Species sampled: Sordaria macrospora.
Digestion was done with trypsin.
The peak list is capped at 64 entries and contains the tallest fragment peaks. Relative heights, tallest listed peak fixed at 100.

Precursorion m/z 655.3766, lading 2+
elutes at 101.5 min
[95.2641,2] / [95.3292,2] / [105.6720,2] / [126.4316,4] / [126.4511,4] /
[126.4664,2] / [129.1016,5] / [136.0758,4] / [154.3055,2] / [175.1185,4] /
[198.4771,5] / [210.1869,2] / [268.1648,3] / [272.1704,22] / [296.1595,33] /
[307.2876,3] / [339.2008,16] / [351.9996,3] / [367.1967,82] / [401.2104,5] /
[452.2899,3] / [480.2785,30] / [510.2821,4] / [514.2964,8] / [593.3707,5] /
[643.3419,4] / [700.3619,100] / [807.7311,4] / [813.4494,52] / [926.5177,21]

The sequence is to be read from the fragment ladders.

Precursor (2+) at m/z 655.3766: neutral mass 1308.739 Da.

Reading from the C-terminal end, the y series starts at water plus a proton (19.018):
y1 175.1185: +156.1007 = R
y2 272.1704: +97.0519 = P
y3 401.2104: +129.0400 = E
y4 514.2964: +113.0860 = L/I
y5 643.3419: +129.0455 = E
y6 700.3619: +57.0200 = G
y7 813.4494: +113.0875 = L/I
y8 926.5177: +113.0683 = L/I
From the last y ion to the intact peptide (MH+): 383.23 = an unresolved gap

These singly charged ions give only part of the sequence: (383.23 Da)LLGELEPR. L stands for leucine or isoleucine, which have the same mass.

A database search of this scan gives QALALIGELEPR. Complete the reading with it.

383.23: QALA, 383.217 by calculation
Its calculated mass is 1308.740 Da, and the precursor gives 1308.739.

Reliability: almost certain
Marked peaks:
175.1185	y1
272.1704	y2
296.1595	b3-NH3
367.1967	b4-NH3
401.2104	y3
480.2785	b5-NH3
514.2964	y4
593.3707	b6-NH3
643.3419	y5
700.3619	y6
813.4494	y7
926.5177	y8